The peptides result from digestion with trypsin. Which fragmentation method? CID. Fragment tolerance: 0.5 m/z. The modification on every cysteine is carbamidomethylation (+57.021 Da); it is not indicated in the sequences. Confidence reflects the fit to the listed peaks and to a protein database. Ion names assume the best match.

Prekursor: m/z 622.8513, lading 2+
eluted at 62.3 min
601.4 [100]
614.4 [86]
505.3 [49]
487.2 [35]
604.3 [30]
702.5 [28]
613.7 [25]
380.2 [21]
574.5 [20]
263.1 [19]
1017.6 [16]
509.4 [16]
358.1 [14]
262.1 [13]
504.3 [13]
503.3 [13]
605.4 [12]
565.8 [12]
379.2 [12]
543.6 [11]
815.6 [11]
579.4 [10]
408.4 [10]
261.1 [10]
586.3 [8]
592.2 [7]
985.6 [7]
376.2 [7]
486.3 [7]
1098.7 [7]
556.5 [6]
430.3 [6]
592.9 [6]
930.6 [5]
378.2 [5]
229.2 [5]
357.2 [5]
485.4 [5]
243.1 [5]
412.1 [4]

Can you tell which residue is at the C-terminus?
Lysine, symbol K.

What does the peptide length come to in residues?
It contains 11 residues.

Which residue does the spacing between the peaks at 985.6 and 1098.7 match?
The gap amounts to 113.1; the matching residue is leucine or isoleucine (L/I) at residue mass 113.1.

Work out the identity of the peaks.
503.3	y4
574.5	y5
702.5	y6
815.6	y7
408.4	y7++
930.6	y8
1017.6	y9
509.4	y9++
565.8	y10++
430.3	b4
985.6	b9
1098.7	b10
485.4	y4-H2O
556.5	y5-H2O
412.1	b4-H2O
613.7	parent-H2O++

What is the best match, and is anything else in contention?
(carb)-AISDIQASRIK
Estimated probability: 90%

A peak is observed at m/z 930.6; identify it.
That peak, m/z 930.6, is y8: the last 8 residues (DIQASRIK), charge 1+.